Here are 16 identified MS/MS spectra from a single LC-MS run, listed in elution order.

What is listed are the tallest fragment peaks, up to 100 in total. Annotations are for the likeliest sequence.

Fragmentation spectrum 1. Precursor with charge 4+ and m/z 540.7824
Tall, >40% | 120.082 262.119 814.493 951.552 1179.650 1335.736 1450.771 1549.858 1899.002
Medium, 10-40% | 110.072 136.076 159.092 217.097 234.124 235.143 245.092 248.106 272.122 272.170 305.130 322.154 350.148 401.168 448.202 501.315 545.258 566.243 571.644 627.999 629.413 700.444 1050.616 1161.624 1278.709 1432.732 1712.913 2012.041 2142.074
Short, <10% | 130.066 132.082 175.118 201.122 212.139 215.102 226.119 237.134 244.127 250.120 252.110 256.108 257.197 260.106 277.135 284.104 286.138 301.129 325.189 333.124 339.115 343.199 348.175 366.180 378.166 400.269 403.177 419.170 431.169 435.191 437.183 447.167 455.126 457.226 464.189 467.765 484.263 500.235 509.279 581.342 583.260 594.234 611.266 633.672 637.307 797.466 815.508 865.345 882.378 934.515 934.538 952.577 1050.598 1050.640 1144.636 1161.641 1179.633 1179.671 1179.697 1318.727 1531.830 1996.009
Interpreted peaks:
m/z 110.072: imm. H
m/z 120.082: imm. F
m/z 136.076: imm. Y
m/z 159.092: imm. W
m/z 175.118: y_1
m/z 215.102: internal-VD
m/z 234.124: a_2
m/z 237.134: internal-VH
m/z 245.092: b_2-NH3
m/z 252.110: internal-HN
m/z 262.119: b_2
m/z 272.122: internal-VDG
m/z 272.170: y_2
m/z 286.138: internal-GVE
m/z 301.129: internal-NW
m/z 322.154: internal-WY-CO
m/z 350.148: internal-WY
m/z 366.180: internal-EVH
m/z 378.166: internal-YVD
m/z 400.269: y_3
m/z 401.168: internal-DGVE
m/z 431.169: b_3-NH3
m/z 435.191: internal-YVDG
m/z 448.202: b_3
m/z 464.189: internal-NWY
m/z 467.765: y_8-NH3^2+
m/z 484.263: y_13^3+
m/z 501.315: y_4
m/z 571.644: y_15^3+
m/z 581.342: y_10-H2O^2+
m/z 583.260: a_4
m/z 594.234: b_4-NH3
m/z 611.266: b_4
m/z 629.413: y_5
m/z 633.672: y_16^3+
m/z 700.444: y_6
m/z 797.466: y_7-NH3
m/z 814.493: y_7
m/z 815.508: y_7 iso1
m/z 865.345: b_7-NH3
m/z 882.378: b_7
m/z 934.515: y_8-NH3
m/z 951.552: y_8
m/z 1050.616: y_9
m/z 1161.641: y_10-H2O
m/z 1179.650: y_10
m/z 1278.709: y_11
m/z 1318.727: y_12-NH3
m/z 1335.736: y_12
m/z 1432.732: y_13-H2O
m/z 1450.771: y_13
m/z 1531.830: y_14-H2O
m/z 1549.858: y_14
m/z 1712.913: y_15
m/z 1899.002: y_16
m/z 1996.009: y_17-NH3
First choice: FNWYVDGVEVHNAKTKPR
Estimated probability: 99%
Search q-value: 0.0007
Neutral mass: 2159.100 Da

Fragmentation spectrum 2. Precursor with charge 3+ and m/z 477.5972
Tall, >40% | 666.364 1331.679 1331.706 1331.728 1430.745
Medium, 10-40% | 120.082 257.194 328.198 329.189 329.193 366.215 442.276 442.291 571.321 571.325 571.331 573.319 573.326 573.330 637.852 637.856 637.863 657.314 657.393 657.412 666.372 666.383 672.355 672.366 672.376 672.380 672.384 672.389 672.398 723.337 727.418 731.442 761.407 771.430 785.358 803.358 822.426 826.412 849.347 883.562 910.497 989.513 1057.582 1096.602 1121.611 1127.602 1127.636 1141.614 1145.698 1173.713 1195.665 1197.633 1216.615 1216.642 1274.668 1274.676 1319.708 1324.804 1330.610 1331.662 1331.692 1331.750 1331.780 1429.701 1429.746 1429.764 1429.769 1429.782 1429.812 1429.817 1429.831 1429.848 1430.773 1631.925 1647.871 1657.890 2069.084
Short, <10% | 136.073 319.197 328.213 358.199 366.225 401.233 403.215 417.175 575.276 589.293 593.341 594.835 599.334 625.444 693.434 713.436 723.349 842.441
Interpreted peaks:
m/z 120.082: imm. F
m/z 329.193: y_3
m/z 442.276: y_4
m/z 571.321: y_5
m/z 573.326: y_10^2+
m/z 589.293: b_5
m/z 637.852: y_11^2+
m/z 666.364: y_12^2+
m/z 672.366: y_6
m/z 771.430: y_7
m/z 842.441: y_8
m/z 989.513: b_9
m/z 1127.636: y_10-H2O
m/z 1141.614: b_11-H2O
m/z 1274.676: y_11
m/z 1331.706: y_12
m/z 1430.773: precursor
First choice: VGEFRAVTELGRP
Estimated probability: 99%
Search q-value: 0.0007
Neutral mass: 1429.770 Da

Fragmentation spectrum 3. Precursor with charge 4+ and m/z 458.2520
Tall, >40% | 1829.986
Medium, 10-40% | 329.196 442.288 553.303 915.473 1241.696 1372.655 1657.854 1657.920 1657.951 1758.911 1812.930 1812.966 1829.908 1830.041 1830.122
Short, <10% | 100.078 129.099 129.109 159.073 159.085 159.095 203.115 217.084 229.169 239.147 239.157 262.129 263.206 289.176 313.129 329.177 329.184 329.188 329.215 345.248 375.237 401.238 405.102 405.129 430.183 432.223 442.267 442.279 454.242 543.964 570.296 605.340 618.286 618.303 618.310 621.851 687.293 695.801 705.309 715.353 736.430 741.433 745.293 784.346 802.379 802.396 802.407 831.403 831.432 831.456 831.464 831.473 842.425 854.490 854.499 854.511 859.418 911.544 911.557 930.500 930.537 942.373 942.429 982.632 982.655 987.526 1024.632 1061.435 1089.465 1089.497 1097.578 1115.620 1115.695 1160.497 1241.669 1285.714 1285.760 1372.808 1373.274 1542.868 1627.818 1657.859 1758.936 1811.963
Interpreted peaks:
m/z 159.095: imm. W
m/z 375.237: y_3
m/z 553.303: y_14^3+
m/z 605.340: b_11-H2O^2+
m/z 715.353: b_7
m/z 736.430: y_12^2+
m/z 741.433: y_6-H2O
m/z 987.526: y_8
m/z 1115.620: y_9
m/z 1285.760: y_11
m/z 1542.868: y_13
m/z 1657.920: y_14
m/z 1758.936: y_15
m/z 1829.986: precursor
First choice: ATDAWGIKVERVEIKD
Estimated probability: 90%
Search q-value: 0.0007
Organism: Homo sapiens
Neutral mass: 1828.979 Da

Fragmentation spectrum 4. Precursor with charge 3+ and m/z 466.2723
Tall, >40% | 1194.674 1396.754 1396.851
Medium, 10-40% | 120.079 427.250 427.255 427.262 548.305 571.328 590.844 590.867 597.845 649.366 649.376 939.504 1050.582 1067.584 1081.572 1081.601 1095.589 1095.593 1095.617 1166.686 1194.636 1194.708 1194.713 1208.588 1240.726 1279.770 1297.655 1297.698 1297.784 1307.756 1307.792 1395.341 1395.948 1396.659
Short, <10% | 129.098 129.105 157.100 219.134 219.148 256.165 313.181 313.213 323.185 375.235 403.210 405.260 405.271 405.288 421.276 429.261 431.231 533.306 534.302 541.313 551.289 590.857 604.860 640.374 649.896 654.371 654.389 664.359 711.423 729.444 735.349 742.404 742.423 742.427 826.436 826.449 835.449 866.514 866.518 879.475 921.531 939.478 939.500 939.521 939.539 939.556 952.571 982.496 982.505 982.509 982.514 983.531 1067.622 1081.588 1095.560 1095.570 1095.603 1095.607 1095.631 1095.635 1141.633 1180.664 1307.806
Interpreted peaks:
m/z 120.079: imm. F
m/z 129.105: a_2
m/z 157.100: b_2
m/z 256.165: b_3
m/z 323.185: internal-HGK
m/z 427.250: b_8^2+
m/z 427.255: y_4-H2O
m/z 541.313: b_10^2+
m/z 571.328: y_10^2+
m/z 597.845: b_11^2+
m/z 640.374: y_12-H2O^2+
m/z 649.366: y_12^2+
m/z 654.371: b_12^2+
m/z 711.423: y_7-H2O
m/z 729.444: y_7
m/z 835.449: b_8-H2O
m/z 866.514: y_8
m/z 952.571: b_9
m/z 1081.572: b_10
m/z 1141.633: y_10
m/z 1166.686: a_11
m/z 1194.674: b_11
m/z 1240.726: y_11
m/z 1279.770: y_12-H2O
m/z 1297.698: y_12
m/z 1307.756: b_12
First choice: VGVFQHGKVEIIA
Estimated probability: 99%
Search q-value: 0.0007
Neutral mass: 1395.795 Da

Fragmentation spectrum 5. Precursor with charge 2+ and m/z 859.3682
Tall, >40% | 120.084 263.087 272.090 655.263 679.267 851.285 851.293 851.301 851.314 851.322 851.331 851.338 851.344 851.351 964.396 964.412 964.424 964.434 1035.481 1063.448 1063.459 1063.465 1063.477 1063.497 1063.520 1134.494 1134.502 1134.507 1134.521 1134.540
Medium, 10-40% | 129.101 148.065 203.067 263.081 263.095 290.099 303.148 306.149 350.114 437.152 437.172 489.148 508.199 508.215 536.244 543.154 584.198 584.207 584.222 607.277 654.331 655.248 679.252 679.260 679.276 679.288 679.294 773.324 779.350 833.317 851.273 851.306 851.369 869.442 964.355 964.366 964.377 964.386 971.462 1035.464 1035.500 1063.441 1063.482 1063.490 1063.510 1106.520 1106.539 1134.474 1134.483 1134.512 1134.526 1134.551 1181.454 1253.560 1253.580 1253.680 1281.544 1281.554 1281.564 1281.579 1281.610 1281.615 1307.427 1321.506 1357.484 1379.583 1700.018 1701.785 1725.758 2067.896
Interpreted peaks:
m/z 148.065: y_1
m/z 263.087: y_2
m/z 272.090: internal-SSD-H2O
m/z 290.099: internal-SSD
m/z 303.148: b_2-NH3
m/z 306.149: internal-AFS
m/z 350.114: y_3
m/z 437.152: y_4
m/z 437.172: internal-FSSD
m/z 584.222: y_5
m/z 655.263: y_6
m/z 679.267: b_5
m/z 833.317: b_7-H2O
m/z 851.314: b_7
m/z 964.396: b_8
m/z 964.424: y_9-H2O
m/z 1035.481: a_9
m/z 1063.465: b_9
m/z 1106.520: a_10
m/z 1134.507: b_10
m/z 1253.580: a_11
m/z 1281.579: b_11
First choice: YRDEDGDLVAFSSDE
Estimated probability: 99%
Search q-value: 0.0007
Organism: Homo sapiens
Neutral mass: 1716.722 Da

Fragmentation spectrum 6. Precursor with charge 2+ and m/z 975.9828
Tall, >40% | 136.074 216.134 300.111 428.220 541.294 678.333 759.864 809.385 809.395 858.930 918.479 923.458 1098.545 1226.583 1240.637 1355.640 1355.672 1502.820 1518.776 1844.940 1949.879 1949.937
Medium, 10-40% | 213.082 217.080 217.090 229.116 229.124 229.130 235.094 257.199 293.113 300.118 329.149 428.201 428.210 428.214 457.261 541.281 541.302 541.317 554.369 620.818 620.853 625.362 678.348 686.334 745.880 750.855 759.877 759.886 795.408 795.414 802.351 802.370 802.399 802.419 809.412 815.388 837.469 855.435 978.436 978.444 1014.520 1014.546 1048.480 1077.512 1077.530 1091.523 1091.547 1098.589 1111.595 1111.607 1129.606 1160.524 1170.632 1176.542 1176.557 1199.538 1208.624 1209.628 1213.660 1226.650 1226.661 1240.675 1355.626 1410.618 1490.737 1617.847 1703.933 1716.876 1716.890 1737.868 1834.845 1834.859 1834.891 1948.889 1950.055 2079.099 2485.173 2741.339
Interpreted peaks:
m/z 136.074: imm. Y
m/z 213.082: b_2
m/z 217.080: y_2-H2O
m/z 235.094: y_2
m/z 300.118: b_3
m/z 329.149: internal-AGAE
m/z 428.214: b_4
m/z 541.281: b_10-NH3^2+
m/z 541.302: b_5
m/z 554.369: internal-PSKIK
m/z 678.333: b_13^2+
m/z 750.855: b_14-H2O^2+
m/z 759.864: b_14^2+
m/z 809.395: b_15^2+
m/z 837.469: b_7-H2O
m/z 858.930: b_16^2+
m/z 918.479: y_17^2+
m/z 923.458: b_17^2+
m/z 1098.545: b_10
m/z 1208.624: b_12-H2O
m/z 1209.628: b_12-NH3
m/z 1226.583: b_12
m/z 1355.672: b_13
m/z 1410.618: y_13
m/z 1490.737: a_14
m/z 1518.776: b_14
m/z 1617.847: b_15
m/z 1716.876: b_16
First choice: DPSKIKWGDAGAEYVVES
Estimated probability: 99%
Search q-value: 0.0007
Organism: Homo sapiens
Neutral mass: 1949.951 Da

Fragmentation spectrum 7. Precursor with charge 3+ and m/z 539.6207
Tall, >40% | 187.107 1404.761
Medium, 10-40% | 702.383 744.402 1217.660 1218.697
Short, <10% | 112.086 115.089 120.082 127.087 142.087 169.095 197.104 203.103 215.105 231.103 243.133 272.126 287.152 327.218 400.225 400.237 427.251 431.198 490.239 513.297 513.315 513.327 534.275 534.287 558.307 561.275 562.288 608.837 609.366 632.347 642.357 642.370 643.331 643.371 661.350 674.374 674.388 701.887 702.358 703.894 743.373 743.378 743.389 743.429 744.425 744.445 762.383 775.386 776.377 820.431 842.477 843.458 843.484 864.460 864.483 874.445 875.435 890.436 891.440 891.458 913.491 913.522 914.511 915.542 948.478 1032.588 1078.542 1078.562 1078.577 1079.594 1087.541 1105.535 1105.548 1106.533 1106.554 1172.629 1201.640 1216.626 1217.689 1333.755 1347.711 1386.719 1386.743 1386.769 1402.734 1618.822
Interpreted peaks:
m/z 112.086: imm. R-NH3
m/z 120.082: imm. F
m/z 169.095: y_2-H2O
m/z 187.107: y_2
m/z 215.105: b_2
m/z 272.126: b_3
m/z 327.218: internal-RAV
m/z 400.225: y_4
m/z 490.239: internal-GEFR
m/z 513.315: y_5
m/z 608.837: y_11^2+
m/z 642.357: y_6
m/z 701.887: y_13^2+
m/z 743.389: y_7
m/z 775.386: b_7
m/z 842.477: y_8
m/z 874.445: b_8
m/z 875.435: b_8 iso1
m/z 913.522: y_9
m/z 1087.541: b_10-NH3
m/z 1217.660: b_11
m/z 1402.734: y_13
First choice: DVGEFRAVTELGRPA
Estimated probability: 99%
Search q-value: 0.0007
Organism: Homo sapiens
Neutral mass: 1615.840 Da

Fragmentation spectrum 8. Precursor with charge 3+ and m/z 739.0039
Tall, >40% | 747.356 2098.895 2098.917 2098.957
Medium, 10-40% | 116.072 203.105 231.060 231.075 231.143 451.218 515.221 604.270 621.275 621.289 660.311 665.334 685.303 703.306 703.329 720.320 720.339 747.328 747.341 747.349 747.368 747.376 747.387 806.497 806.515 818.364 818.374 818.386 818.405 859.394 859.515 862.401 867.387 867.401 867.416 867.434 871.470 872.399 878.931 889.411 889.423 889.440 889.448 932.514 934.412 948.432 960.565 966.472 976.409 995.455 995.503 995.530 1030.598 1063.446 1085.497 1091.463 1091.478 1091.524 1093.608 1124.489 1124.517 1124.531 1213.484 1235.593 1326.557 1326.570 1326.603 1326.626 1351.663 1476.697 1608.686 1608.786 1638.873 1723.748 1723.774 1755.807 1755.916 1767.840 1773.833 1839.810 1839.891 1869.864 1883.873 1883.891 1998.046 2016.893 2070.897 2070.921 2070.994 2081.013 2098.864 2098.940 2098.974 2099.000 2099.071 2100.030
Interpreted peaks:
m/z 116.072: y_1
m/z 231.060: b_2
m/z 515.221: y_4-NH3
m/z 660.311: y_5
m/z 747.349: y_6
m/z 818.386: y_7
m/z 862.401: b_7
m/z 872.399: y_8-NH3
m/z 889.423: y_8
m/z 1091.478: y_10
m/z 1124.489: b_9
m/z 1326.557: b_11
m/z 1755.807: y_15
m/z 1839.810: b_16
m/z 1883.873: y_16
First choice: DDTQFVRFDSDAASQRMEP
Estimated probability: 90%
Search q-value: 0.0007
Organism: Homo sapiens
Neutral mass: 2213.990 Da

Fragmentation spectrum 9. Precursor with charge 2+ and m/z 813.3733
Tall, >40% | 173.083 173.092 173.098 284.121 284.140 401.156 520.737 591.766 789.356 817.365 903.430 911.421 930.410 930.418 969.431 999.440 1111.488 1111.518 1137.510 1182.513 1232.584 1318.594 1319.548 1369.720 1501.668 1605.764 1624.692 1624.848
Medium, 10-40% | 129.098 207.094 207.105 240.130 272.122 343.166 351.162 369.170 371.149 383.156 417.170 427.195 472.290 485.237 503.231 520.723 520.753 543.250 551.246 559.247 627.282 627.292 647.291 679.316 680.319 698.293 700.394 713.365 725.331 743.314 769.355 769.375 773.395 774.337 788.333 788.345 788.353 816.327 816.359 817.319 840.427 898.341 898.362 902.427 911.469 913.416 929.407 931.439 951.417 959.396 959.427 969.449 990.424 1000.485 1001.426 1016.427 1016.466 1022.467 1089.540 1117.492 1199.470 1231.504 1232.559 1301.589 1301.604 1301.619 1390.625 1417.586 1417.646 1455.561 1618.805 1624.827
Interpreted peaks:
m/z 173.092: y_2
m/z 284.121: y_3-H2O
m/z 351.162: b_4-H2O
m/z 369.170: b_4
m/z 551.246: b_6-H2O
m/z 698.293: b_7
m/z 769.355: b_8
m/z 898.362: b_9
m/z 951.417: b_10-H2O
m/z 969.431: b_10
m/z 1022.467: b_11-H2O
m/z 1111.488: b_12
m/z 1182.513: b_13
First choice: EPAAEAEAEAAAAAAEPG
Estimated probability: 90%
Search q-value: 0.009
Organism: Homo sapiens
Neutral mass: 1624.732 Da

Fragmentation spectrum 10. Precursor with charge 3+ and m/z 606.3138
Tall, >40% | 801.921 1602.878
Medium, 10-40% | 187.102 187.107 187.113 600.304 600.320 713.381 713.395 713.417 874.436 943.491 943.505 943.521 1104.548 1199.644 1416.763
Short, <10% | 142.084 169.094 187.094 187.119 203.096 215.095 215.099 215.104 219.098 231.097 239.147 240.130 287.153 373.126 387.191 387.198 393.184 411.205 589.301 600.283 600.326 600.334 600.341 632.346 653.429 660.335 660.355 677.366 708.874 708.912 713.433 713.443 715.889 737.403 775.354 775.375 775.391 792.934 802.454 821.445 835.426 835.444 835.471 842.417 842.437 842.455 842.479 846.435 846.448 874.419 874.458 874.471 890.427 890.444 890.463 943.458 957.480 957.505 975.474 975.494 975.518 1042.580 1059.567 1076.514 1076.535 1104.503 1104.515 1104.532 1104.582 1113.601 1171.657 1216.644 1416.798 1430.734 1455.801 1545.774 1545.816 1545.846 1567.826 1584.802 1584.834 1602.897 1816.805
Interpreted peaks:
m/z 169.094: internal-PA
m/z 187.107: a_2
m/z 215.104: b_2
m/z 219.098: y_2
m/z 231.097: internal-TE
m/z 387.191: y_4
m/z 600.304: y_6
m/z 708.874: y_13^2+
m/z 713.395: y_7
m/z 715.889: b_13^2+
m/z 775.375: b_7
m/z 792.934: y_15-H2O^2+
m/z 801.921: y_15^2+
m/z 835.444: b_16^2+
m/z 842.437: y_8
m/z 846.448: a_8
m/z 874.436: b_8
m/z 943.491: y_9
m/z 957.480: b_9-H2O
m/z 975.494: b_9
m/z 1042.580: y_10
m/z 1076.535: a_10
m/z 1104.532: b_10
m/z 1113.601: y_11
m/z 1199.644: b_11-H2O
m/z 1416.763: y_13
m/z 1430.734: b_13
m/z 1545.816: y_14
m/z 1584.802: y_15-H2O
First choice: DVGEFRAVTELGRPAAE
Estimated probability: 99%
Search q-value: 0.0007
Organism: Homo sapiens
Neutral mass: 1815.920 Da

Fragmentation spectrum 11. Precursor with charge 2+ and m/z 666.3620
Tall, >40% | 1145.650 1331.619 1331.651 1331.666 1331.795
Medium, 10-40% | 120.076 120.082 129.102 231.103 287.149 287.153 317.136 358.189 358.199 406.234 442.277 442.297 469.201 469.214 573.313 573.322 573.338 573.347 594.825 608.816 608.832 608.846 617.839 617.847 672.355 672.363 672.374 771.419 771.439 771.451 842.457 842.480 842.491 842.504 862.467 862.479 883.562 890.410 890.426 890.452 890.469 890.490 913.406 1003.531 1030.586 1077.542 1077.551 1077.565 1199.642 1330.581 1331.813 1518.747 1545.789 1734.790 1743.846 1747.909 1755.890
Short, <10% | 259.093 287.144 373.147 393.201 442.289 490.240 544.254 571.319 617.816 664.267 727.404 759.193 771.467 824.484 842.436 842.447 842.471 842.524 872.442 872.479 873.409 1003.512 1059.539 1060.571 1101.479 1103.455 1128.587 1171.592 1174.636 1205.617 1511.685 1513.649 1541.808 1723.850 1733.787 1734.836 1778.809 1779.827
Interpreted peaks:
m/z 120.082: imm. F
m/z 442.277: y_4
m/z 490.240: b_4
m/z 544.254: b_5-NH3
m/z 571.319: y_5
m/z 573.322: y_10^2+
m/z 608.832: b_11^2+
m/z 672.363: y_6
m/z 771.439: y_7
m/z 824.484: y_8-H2O
m/z 842.471: y_8
m/z 872.442: b_8-H2O
m/z 873.409: b_8-NH3
m/z 890.426: b_8
m/z 1003.512: b_9
m/z 1060.571: b_10
m/z 1128.587: y_10-NH3
m/z 1145.650: y_10
m/z 1199.642: b_11-NH3
First choice: GEFRAVTELGRP
Estimated probability: 99%
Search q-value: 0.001
Neutral mass: 1330.709 Da

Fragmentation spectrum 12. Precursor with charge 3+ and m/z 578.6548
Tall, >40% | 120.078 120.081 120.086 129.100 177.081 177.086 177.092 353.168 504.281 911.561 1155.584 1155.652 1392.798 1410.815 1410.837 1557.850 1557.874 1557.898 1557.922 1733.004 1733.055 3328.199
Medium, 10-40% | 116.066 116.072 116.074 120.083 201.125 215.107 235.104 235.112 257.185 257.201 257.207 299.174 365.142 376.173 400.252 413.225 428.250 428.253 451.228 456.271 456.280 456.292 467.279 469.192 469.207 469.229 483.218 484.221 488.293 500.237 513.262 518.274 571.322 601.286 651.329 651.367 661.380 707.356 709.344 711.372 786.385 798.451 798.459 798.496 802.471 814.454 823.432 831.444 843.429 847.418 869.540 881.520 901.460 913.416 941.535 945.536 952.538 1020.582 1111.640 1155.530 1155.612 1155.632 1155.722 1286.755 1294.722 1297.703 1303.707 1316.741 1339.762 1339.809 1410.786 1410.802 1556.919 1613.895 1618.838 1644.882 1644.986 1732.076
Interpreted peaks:
m/z 120.081: imm. F
m/z 177.086: y_2
m/z 201.125: a_2
m/z 456.280: b_4
m/z 571.322: b_5
m/z 661.380: b_12-H2O^2+
m/z 798.459: b_7
m/z 814.454: b_15-NH3^2+
m/z 911.561: b_8
m/z 1339.762: b_12
m/z 1392.798: b_13-H2O
m/z 1410.802: b_13
m/z 1557.874: b_14
m/z 1644.882: b_15
First choice: DLKVDKVIQAQTAFSA
Estimated probability: 99%
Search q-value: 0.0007
Organism: Homo sapiens
Neutral mass: 1732.943 Da

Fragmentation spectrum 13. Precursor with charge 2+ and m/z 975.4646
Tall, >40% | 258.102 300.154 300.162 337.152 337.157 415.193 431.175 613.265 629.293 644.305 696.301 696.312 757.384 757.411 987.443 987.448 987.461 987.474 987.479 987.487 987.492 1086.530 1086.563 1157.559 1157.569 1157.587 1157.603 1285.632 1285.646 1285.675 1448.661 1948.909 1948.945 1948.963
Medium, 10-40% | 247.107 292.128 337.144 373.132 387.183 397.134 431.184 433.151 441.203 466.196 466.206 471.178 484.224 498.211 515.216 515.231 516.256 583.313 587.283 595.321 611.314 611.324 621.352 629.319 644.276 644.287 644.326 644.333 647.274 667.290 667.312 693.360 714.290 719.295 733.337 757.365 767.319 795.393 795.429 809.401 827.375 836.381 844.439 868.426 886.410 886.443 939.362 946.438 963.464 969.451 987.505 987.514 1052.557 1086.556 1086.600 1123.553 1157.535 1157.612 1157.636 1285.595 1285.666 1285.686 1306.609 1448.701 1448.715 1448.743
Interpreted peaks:
m/z 431.175: y_4
m/z 587.283: y_5
m/z 644.305: y_6
m/z 647.274: b_6-H2O
m/z 757.384: y_7
m/z 809.401: y_15-NH3^2+
m/z 868.426: y_8-H2O
m/z 886.443: y_8
m/z 946.438: b_9-NH3
m/z 963.464: b_9
m/z 969.451: y_9-H2O
m/z 987.474: y_9
m/z 1086.530: y_10
m/z 1157.587: y_11
m/z 1285.632: y_12
m/z 1306.609: b_12
m/z 1448.701: y_13
First choice: SDLGEYQAVTELGRPDAE
Estimated probability: 99%
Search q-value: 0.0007
Organism: Homo sapiens
Neutral mass: 1948.915 Da

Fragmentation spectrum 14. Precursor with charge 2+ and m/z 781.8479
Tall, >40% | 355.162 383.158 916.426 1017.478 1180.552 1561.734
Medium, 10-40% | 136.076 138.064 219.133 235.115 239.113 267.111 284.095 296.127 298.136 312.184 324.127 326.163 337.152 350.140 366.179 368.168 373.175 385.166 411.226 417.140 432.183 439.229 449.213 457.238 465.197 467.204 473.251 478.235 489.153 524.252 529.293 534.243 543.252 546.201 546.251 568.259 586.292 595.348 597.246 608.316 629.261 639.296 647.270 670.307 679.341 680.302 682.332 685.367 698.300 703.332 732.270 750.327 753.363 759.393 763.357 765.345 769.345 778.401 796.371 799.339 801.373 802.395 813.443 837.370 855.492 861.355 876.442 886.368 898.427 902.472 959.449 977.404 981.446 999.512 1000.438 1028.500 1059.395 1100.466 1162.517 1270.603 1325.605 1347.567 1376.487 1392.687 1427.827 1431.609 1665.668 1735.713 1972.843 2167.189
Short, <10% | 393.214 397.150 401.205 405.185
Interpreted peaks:
m/z 136.076: imm. Y
m/z 219.133: y_2
m/z 284.095: b_3
m/z 355.162: a_4
m/z 366.179: internal-VEH
m/z 383.158: b_4
m/z 439.229: y_4-H2O
m/z 457.238: y_4
m/z 467.204: internal-VYTC
m/z 546.201: b_5
m/z 568.259: y_5-H2O
m/z 586.292: y_5
m/z 629.261: b_6-H2O
m/z 647.270: b_6
m/z 685.367: y_6
m/z 732.270: b_7-H2O
m/z 796.371: y_7-NH3
m/z 813.443: y_7
m/z 898.427: y_8-H2O
m/z 916.426: y_8
m/z 977.404: b_9
m/z 1000.438: y_9-NH3
m/z 1017.478: y_9
m/z 1162.517: y_10-H2O
m/z 1180.552: y_10
m/z 1431.609: b_13
First choice: (pyro)-QGDVYTCQVEHTSL
Estimated probability: 99%
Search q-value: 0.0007
Organism: Homo sapiens
Neutral mass: 1561.681 Da

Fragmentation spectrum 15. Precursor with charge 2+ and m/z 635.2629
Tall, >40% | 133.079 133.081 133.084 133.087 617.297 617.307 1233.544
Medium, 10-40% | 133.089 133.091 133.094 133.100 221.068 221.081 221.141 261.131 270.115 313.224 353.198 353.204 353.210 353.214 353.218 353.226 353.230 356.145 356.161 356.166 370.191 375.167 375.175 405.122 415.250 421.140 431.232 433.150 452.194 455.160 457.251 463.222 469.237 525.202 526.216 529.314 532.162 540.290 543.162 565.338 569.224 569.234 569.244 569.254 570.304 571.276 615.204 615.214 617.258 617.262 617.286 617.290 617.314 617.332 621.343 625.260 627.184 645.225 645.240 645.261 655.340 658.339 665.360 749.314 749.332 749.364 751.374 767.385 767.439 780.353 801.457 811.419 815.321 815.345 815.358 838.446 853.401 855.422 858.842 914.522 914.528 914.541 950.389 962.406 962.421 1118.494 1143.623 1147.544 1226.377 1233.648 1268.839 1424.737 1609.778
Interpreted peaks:
m/z 221.081: y_2
m/z 455.160: y_4
m/z 526.216: y_5
m/z 532.162: b_5
m/z 625.260: y_6
m/z 645.240: b_6
m/z 815.345: b_8
m/z 853.401: y_8
m/z 962.406: b_9
m/z 1118.494: b_11-H2O
First choice: DEDGDLVAFSSD
Estimated probability: 90%
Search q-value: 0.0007
Organism: Homo sapiens
Neutral mass: 1268.511 Da

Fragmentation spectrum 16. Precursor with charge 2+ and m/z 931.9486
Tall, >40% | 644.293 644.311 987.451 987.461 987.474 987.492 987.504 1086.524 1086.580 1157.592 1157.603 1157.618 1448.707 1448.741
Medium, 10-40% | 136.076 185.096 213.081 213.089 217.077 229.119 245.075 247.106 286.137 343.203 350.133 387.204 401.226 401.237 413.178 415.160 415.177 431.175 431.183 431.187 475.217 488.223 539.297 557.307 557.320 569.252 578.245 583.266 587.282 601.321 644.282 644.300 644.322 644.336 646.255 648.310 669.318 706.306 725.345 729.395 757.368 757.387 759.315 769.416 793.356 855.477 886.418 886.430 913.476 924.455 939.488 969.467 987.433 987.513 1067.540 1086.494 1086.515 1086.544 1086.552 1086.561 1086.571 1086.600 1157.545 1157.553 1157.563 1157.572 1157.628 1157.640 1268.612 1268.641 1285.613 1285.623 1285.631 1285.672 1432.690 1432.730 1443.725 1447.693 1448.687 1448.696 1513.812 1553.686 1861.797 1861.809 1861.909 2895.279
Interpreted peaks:
m/z 136.076: imm. Y
m/z 229.119: b_2
m/z 286.137: b_3
m/z 350.133: internal-GEY
m/z 413.178: y_4-H2O
m/z 415.177: b_4
m/z 431.175: y_4
m/z 578.245: b_5
m/z 587.282: y_5
m/z 644.300: y_6
m/z 706.306: b_6
m/z 757.387: y_7
m/z 759.315: b_7-H2O
m/z 886.430: y_8
m/z 969.467: y_9-H2O
m/z 987.474: y_9
m/z 1086.544: y_10
m/z 1157.572: y_11
m/z 1268.612: y_12-NH3
m/z 1285.631: y_12
m/z 1432.690: b_13
m/z 1448.707: y_13
First choice: DLGEYQAVTELGRPDAE
Estimated probability: 99%
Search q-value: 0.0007
Organism: Homo sapiens
Neutral mass: 1861.883 Da

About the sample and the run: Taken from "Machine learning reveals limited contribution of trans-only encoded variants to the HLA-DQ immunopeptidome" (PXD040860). Species sampled: Homo sapiens. The samples were not digested with a protease. Mass spectrometer used: TripleTOF 5600.